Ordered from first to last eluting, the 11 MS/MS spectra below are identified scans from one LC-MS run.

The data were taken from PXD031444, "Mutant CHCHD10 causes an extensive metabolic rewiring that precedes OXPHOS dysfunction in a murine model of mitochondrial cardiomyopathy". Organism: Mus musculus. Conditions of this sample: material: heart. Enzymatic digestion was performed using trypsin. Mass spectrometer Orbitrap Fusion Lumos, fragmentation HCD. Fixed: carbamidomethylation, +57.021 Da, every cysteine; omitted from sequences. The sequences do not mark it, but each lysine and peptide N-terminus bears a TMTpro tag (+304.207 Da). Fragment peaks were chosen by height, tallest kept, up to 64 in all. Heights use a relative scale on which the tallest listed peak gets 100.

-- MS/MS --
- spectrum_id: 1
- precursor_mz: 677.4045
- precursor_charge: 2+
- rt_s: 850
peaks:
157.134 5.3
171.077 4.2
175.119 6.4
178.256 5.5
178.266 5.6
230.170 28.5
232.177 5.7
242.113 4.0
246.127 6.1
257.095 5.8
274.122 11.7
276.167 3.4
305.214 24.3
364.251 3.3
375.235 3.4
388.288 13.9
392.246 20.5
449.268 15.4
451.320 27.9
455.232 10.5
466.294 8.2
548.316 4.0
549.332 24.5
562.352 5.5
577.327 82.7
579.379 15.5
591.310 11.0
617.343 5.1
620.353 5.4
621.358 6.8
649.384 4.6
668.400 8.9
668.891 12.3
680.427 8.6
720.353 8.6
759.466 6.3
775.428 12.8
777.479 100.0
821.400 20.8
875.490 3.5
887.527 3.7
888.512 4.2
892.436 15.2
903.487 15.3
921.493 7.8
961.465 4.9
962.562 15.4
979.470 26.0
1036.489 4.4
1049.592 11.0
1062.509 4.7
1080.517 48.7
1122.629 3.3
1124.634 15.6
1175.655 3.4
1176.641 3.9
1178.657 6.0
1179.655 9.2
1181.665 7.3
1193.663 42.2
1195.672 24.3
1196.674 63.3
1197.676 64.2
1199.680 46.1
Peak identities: 451.320 -> y1 | 579.379 -> y2 | 680.427 -> y3 | 777.479 -> y4 | 962.562 -> y6 | 392.246 -> b1 | 449.268 -> b2 | 577.327 -> b3 | 775.428 -> b5 | 903.487 -> b6 | 562.352 -> y2-17 | 759.466 -> y4-18 | 887.527 -> y5-18 | 888.512 -> y5-17 | 364.251 -> a1 | 549.332 -> a3 | 875.490 -> a6 | 668.400 -> parent-18^2+ | 668.891 -> parent-17^2+ | 305.214 -> whole tag
Suggested sequence: SGQPTQK (confidence 99%)
Elemental formula: C46[13C]14H102N12[15N]4O18; Cleavages seen: 6 of 6; Protein's organism: Mus musculus; Residues whose order the peaks leave open: none

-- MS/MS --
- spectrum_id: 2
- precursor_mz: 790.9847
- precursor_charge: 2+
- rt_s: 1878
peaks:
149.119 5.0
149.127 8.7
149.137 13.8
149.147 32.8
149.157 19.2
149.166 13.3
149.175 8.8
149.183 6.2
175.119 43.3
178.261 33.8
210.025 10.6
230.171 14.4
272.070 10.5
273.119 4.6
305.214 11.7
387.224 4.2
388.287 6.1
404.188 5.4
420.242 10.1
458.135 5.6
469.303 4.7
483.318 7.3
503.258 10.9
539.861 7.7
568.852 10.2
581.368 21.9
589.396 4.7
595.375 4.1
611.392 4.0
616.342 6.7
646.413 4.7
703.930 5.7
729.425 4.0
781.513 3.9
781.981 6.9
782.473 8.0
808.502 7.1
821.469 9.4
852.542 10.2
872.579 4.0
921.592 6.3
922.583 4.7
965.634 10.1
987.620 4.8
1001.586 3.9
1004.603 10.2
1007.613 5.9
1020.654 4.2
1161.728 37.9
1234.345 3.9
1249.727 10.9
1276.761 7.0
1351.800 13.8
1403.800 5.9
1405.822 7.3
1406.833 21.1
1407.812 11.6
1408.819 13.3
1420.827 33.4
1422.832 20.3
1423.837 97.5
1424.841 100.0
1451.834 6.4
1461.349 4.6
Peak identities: 175.119 -> y1 | 404.188 -> y3 | 503.258 -> y4 | 616.342 -> y5 | 729.425 -> y6 | 1161.728 -> y7 | 581.368 -> y7^2+ | 420.242 -> b1 | 852.542 -> b2 | 965.634 -> b3 | 539.861 -> b4^2+ | 589.396 -> b5^2+ | 646.413 -> b6^2+ | 703.930 -> b7^2+ | 273.119 -> y2-17 | 781.981 -> parent-18^2+ | 782.473 -> parent-17^2+ | 305.214 -> whole tag
Suggested sequence: DKIIVNDR (confidence 99%)
Elemental formula: C57[13C]14H123N15[15N]4O20; Cleavages seen: 7 of 7; Protein's organism: Mus musculus; Residues whose order the peaks leave open: none

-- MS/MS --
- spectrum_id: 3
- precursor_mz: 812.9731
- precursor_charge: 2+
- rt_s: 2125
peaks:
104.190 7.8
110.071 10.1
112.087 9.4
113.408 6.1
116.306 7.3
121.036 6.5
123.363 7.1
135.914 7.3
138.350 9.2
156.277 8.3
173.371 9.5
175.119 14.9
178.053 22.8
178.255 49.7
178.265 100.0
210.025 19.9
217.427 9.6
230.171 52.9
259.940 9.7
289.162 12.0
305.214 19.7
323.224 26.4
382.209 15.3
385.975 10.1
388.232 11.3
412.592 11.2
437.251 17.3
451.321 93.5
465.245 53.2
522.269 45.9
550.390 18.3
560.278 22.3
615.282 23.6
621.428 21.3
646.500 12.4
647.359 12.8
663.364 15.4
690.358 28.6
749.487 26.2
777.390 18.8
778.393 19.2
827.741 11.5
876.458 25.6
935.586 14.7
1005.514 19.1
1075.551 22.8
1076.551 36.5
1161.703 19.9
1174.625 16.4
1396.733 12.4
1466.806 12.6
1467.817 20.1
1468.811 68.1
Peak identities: 451.321 -> y1 | 550.390 -> y2 | 621.428 -> y3 | 749.487 -> y4 | 935.586 -> y6 | 465.245 -> b1 | 522.269 -> b2 | 690.358 -> b4 | 777.390 -> b5 | 876.458 -> b6 | 1075.551 -> b8 | 1174.625 -> b9 | 437.251 -> a1 | 305.214 -> whole tag
Suggested sequence: CGPASVQAVK (confidence 99%)
Elemental formula: C58[13C]14H123N15[15N]4O20S; Cleavages seen: 8 of 9; Protein's organism: Mus musculus; Residues whose order the peaks leave open: P3-A4

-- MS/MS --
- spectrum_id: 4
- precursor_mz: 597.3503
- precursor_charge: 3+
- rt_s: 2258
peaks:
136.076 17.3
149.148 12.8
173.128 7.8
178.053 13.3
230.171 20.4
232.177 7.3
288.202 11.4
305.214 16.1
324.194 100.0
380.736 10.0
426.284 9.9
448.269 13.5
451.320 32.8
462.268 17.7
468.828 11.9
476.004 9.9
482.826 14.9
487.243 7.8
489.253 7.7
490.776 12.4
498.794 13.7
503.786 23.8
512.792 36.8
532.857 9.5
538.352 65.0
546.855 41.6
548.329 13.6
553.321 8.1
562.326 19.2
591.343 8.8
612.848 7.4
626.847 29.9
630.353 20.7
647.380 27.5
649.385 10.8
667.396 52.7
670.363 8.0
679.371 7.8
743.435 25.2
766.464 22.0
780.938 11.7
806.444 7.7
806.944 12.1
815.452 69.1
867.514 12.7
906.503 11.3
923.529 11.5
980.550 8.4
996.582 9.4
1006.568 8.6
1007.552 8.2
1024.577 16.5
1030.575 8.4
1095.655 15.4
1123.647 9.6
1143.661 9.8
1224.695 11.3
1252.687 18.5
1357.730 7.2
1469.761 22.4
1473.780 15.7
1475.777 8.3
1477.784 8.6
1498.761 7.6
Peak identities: 451.320 -> y1 | 538.352 -> y2 | 667.396 -> y3 | 766.464 -> y4 | 867.514 -> y5 | 1030.575 -> y6 | 1143.661 -> y7 | 647.380 -> b3 | 324.194 -> b3^2+ | 380.736 -> b4^2+ | 923.529 -> b5 | 462.268 -> b5^2+ | 1024.577 -> b6 | 512.792 -> b6^2+ | 1123.647 -> b7 | 562.326 -> b7^2+ | 1252.687 -> b8 | 626.847 -> b8^2+ | 670.363 -> b9^2+ | 649.385 -> y3-18 | 630.353 -> b3-17 | 743.435 -> b4-17 | 906.503 -> b5-17 | 1006.568 -> b6-18 | 1007.552 -> b6-17 | 503.786 -> b6-18^2+ | 553.321 -> b7-18^2+ | 996.582 -> a6 | 1095.655 -> a7 | 1224.695 -> a8 | 591.343 -> parent-18^3+ | 136.076 -> imm Y | 305.214 -> whole tag
Suggested sequence: RADLYTVESK (confidence 99%)
Elemental formula: C67[13C]14H134N16[15N]4O24; Cleavages seen: 7 of 9; Protein's organism: Mus musculus; Residues whose order the peaks leave open: R1-D3

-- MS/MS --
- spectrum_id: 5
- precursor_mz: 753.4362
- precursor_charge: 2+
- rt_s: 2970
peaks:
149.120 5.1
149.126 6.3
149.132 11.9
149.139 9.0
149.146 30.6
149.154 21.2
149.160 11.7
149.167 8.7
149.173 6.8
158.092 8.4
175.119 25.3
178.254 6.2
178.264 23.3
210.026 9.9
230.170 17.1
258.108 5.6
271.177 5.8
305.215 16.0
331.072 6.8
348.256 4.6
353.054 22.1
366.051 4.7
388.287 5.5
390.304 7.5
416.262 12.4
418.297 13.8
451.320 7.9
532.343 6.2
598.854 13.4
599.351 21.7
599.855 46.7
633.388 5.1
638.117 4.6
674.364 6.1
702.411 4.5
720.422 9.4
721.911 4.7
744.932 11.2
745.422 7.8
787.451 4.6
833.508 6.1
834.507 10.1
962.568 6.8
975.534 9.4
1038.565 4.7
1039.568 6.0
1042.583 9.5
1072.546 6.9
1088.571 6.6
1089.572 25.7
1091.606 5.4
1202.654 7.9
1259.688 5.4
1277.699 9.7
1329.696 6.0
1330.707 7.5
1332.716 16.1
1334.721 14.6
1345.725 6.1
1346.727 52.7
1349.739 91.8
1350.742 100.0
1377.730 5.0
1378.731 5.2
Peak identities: 175.119 -> y1 | 416.262 -> y3 | 1088.571 -> y9 | 418.297 -> b1 | 532.343 -> b2 | 633.388 -> b3 | 720.422 -> b4 | 833.508 -> b5 | 158.092 -> y1-17 | 271.177 -> y2-17 | 702.411 -> b4-18 | 390.304 -> a1 | 305.215 -> whole tag
Suggested sequence: LNTSIQEQLR (confidence 90%)
Elemental formula: C58[13C]7H113N17[15N]2O21; Cleavages seen: 7 of 9; Protein's organism: Mus musculus; Residues whose order the peaks leave open: Q6-E7, Q8-L9

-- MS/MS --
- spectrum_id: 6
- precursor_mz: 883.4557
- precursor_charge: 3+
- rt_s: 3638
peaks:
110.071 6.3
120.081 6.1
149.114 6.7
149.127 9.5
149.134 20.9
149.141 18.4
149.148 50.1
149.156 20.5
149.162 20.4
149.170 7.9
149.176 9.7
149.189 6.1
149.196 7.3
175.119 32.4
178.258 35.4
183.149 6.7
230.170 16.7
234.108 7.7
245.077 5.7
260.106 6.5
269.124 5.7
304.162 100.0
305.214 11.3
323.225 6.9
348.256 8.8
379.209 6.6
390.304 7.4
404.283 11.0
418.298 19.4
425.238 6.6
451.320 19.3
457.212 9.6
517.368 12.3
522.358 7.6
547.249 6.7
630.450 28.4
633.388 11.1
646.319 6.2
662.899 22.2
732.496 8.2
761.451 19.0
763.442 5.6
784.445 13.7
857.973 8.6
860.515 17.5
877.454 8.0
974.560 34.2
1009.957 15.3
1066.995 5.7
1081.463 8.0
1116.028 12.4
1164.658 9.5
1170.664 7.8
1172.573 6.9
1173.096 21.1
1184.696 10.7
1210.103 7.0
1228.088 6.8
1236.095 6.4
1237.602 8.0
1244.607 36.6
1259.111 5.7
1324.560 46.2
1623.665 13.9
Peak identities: 175.119 -> y1 | 304.162 -> y2 | 547.249 -> y5 | 646.319 -> y6 | 1081.463 -> y9 | 1324.560 -> y12 | 1623.665 -> y15 | 1009.957 -> y19^2+ | 1116.028 -> y21^2+ | 418.298 -> b1 | 517.368 -> b2 | 630.450 -> b3 | 662.899 -> b10^2+ | 784.445 -> b13^2+ | 857.973 -> b14^2+ | 1173.096 -> b20^2+ | 390.304 -> a1 | 877.454 -> parent-18^3+ | 245.077 -> DE internal | 260.106 -> CV internal | 120.081 -> imm F | 305.214 -> whole tag
Suggested sequence: LVLPAARPSDGGEFQCVAGDER (confidence 99%)
Elemental formula: C107[13C]7H183N31[15N]2O37S; Cleavages seen: 11 of 21; Residues whose order the peaks leave open: P4-R7, P8-D10, G11-E13, Q15-C16, A18-D20
Another precursor seems to contribute: VTQQVNPIFSNSQ, 2+, precursor 883.47. Ions: 234.108 -> y2 | 633.388 -> b3 | 761.451 -> b4 | 860.515 -> b5 | 974.560 -> b6 | 1184.696 -> b8

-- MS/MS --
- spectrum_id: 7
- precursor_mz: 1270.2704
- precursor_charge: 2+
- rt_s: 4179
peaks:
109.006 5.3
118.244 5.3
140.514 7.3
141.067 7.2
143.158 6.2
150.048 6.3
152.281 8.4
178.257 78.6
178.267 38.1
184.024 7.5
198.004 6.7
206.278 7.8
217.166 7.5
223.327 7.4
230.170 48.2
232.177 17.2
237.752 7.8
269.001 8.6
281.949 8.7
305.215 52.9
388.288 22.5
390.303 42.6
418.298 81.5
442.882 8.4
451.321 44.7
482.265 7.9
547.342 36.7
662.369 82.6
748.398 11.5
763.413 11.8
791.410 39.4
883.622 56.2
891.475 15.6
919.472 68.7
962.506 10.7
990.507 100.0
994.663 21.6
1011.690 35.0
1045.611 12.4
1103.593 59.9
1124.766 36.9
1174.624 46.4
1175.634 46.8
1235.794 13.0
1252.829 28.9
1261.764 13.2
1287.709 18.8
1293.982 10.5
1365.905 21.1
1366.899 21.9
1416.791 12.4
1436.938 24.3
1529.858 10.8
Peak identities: 451.321 -> y1 | 883.622 -> y2 | 1011.690 -> y3 | 1124.766 -> y4 | 1252.829 -> y5 | 1365.905 -> y6 | 1436.938 -> y7 | 418.298 -> b1 | 547.342 -> b2 | 662.369 -> b3 | 791.410 -> b4 | 919.472 -> b5 | 990.507 -> b6 | 1103.593 -> b7 | 1174.624 -> b8 | 1287.709 -> b9 | 994.663 -> y3-17 | 1235.794 -> y5-17 | 390.303 -> a1 | 763.413 -> a4 | 891.475 -> a5 | 962.506 -> a6 | 1261.764 -> parent-17^2+ | 305.215 -> whole tag | 1175.634 -> b8 iso1 | 1366.899 -> y6 iso1
Suggested sequence: IEDEQALALQLQKK (confidence 99%)
Elemental formula: C95[13C]21H198N22[15N]6O33; Cleavages seen: 13 of 13; Protein's organism: Mus musculus; Residues whose order the peaks leave open: none

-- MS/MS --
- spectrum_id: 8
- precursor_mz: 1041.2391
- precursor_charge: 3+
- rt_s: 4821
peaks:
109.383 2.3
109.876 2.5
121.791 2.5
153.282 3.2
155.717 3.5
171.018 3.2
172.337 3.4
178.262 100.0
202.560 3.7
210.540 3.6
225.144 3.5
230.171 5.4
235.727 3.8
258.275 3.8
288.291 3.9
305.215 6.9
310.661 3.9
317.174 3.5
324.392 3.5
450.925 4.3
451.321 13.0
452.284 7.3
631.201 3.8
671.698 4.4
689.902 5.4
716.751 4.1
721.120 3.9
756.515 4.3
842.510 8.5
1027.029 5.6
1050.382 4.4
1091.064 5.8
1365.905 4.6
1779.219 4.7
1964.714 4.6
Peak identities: 451.321 -> y1 | 842.510 -> y4 | 452.284 -> b1 | 689.902 -> b6^2+ | 1027.029 -> b12^2+ | 1091.064 -> b13^2+ | 305.215 -> whole tag
Suggested sequence: FVHEKEIMAEDDQVFLMK (confidence 90%)
Elemental formula: C123[13C]21H228N26[15N]6O39S2; Cleavages seen: 6 of 17; Protein's organism: Mus musculus; Residues whose order the peaks leave open: V2-E6, I7-D12, F15-M17

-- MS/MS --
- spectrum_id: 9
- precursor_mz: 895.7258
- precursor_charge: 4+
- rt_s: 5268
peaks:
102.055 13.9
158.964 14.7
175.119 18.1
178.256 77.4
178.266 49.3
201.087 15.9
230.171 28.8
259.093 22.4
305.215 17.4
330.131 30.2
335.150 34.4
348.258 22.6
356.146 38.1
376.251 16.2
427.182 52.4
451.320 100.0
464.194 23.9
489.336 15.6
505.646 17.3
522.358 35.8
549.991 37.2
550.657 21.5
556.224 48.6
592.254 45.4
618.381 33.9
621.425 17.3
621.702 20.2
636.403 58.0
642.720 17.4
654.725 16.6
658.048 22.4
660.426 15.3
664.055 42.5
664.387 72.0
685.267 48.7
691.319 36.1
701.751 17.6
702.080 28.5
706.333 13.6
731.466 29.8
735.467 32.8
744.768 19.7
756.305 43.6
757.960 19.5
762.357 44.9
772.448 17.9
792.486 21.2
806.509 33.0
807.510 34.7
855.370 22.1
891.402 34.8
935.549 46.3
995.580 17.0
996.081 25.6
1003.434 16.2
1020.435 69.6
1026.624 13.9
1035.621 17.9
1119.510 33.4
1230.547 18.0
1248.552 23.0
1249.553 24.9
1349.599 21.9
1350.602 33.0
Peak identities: 175.119 -> y1 | 335.150 -> y2 | 464.194 -> y3 | 592.254 -> y4 | 691.319 -> y5 | 762.357 -> y6 | 891.402 -> y7 | 1020.435 -> y8 | 1119.510 -> y9 | 1248.552 -> y10 | 1349.599 -> y11 | 549.991 -> b6^3+ | 995.580 -> b9^2+ | 664.055 -> b9^3+ | 701.751 -> b10^3+ | 1230.547 -> y10-18 | 757.960 -> b5-18^2+ | 330.131 -> EEA internal | 102.055 -> imm E | 305.215 -> whole tag | 664.387 -> b9^3+ iso1 | 702.080 -> b10^3+ iso1 | 996.081 -> b9^2+ iso1 | 1249.553 -> y10 iso1 | 1350.602 -> y11 iso1
Suggested sequence: KKM[+15.9949]ESDLTQLQTEVEEAVQECR (confidence 99%)
Elemental formula: C132[13C]21H258N34[15N]6O52S2; Cleavages seen: 14 of 21; Protein's organism: Mus musculus; Residues whose order the peaks leave open: K1-D6, L7-Q9

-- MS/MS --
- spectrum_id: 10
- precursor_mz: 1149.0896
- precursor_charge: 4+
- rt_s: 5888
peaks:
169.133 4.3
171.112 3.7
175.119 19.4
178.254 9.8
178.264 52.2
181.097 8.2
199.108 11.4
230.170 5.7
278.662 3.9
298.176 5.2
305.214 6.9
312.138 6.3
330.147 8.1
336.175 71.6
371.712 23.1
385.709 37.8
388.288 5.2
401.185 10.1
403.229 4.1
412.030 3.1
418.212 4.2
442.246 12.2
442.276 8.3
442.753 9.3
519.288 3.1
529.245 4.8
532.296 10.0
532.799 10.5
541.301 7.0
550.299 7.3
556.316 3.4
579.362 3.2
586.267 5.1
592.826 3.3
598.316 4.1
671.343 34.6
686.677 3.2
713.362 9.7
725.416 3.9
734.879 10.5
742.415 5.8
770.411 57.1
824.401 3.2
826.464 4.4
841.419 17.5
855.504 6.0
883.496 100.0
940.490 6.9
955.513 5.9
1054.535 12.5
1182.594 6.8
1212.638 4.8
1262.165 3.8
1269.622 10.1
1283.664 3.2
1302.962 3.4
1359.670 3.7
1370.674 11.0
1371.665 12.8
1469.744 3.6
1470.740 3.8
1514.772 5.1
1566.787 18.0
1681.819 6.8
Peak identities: 175.119 -> y1 | 403.229 -> y3 | 550.299 -> y4 | 713.362 -> y5 | 841.419 -> y6 | 940.490 -> y7 | 1054.535 -> y8 | 1182.594 -> y9 | 1269.622 -> y10 | 1370.674 -> y11 | 1469.744 -> y12 | 1566.787 -> y13 | 1681.819 -> y14 | 442.276 -> b1 | 556.316 -> b2 | 278.662 -> b2^2+ | 671.343 -> b3 | 336.175 -> b3^2+ | 770.411 -> b4 | 385.709 -> b4^2+ | 883.496 -> b5 | 541.301 -> b7^2+ | 1212.638 -> b8 | 1283.664 -> b9 | 734.879 -> b11^2+ | 824.401 -> y6-17 | 742.415 -> a4 | 855.504 -> a5 | 171.112 -> PT-28 internal | 181.097 -> PT-18 internal | 199.108 -> PT internal | 298.176 -> PVT internal | 312.138 -> PTM-18 internal | 330.147 -> PTM internal | 401.185 -> PTMA internal | 529.245 -> PTMAQ internal | 586.267 -> PTMAQG internal | 725.416 -> EYK internal | 826.464 -> TEYK internal | 305.214 -> whole tag | 1470.740 -> y12 iso1
Suggested sequence: HNDVIPTMAQGVTEYKESFGVDPVTSQNVQYFLDR (confidence 99%)
Elemental formula: C192[13C]14H316N48[15N]4O64S; Cleavages seen: 22 of 34; Protein's organism: Mus musculus; Residues whose order the peaks leave open: P6-T7, Q10-G11, V12-V21, L33-D34

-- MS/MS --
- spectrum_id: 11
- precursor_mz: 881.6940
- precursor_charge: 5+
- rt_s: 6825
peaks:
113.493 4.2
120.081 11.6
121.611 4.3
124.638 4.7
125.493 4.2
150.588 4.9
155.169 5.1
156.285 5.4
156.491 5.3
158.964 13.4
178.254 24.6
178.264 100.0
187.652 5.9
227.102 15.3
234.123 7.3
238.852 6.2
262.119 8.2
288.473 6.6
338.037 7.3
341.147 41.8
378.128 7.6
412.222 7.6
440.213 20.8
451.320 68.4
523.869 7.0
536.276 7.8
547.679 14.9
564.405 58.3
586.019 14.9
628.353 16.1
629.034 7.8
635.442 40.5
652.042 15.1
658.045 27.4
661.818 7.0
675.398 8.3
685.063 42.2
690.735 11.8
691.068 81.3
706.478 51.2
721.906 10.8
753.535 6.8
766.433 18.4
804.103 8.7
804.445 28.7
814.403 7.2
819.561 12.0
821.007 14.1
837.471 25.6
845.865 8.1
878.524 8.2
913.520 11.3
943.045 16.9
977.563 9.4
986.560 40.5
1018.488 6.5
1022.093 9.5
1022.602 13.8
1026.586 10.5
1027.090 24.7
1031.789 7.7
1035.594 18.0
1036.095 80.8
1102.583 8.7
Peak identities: 451.320 -> y1 | 564.405 -> y2 | 635.442 -> y3 | 706.478 -> y4 | 819.561 -> y5 | 821.007 -> b7^2+ | 547.679 -> b7^3+ | 878.524 -> b8^2+ | 586.019 -> b8^3+ | 943.045 -> b9^2+ | 629.034 -> b9^3+ | 986.560 -> b10^2+ | 658.045 -> b10^3+ | 1036.095 -> b11^2+ | 691.068 -> b11^3+ | 766.433 -> b13^3+ | 804.445 -> b14^3+ | 837.471 -> b15^3+ | 977.563 -> b10-18^2+ | 1027.090 -> b11-18^2+ | 227.102 -> PE internal | 234.123 -> NF-28 internal | 262.119 -> NF internal | 341.147 -> PEN internal | 378.128 -> FDD internal | 440.213 -> VPEN internal | 120.081 -> imm F
Suggested sequence: KKEAVGDDESVPENVLNFDDLTADALAALK (confidence 90%)
Elemental formula: C170[13C]28H323N39[15N]8O63; Cleavages seen: 13 of 29; Protein's organism: Mus musculus; Residues whose order the peaks leave open: K1-D7, P12-E13, L16-A25